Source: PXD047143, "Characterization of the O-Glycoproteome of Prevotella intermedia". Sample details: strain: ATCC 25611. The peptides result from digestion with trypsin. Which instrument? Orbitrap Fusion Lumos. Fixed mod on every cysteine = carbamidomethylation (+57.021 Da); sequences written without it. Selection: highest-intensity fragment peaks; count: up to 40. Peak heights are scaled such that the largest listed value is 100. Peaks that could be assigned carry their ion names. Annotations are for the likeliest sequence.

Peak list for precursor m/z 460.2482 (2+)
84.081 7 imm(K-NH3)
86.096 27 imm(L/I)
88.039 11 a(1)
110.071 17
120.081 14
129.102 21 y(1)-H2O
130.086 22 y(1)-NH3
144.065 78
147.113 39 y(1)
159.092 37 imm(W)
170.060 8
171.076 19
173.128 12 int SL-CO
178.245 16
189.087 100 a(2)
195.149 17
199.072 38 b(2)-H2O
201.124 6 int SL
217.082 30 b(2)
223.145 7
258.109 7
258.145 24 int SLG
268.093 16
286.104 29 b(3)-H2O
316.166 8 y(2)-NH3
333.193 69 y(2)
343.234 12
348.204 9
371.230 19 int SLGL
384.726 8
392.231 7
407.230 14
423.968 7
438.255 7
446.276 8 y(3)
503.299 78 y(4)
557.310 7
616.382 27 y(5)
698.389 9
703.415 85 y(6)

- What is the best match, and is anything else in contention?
  #1 DTSLGLWK (near certain, 99%)

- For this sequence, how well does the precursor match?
  Calculated m/z: 460.2478; error: +0.8 ppm.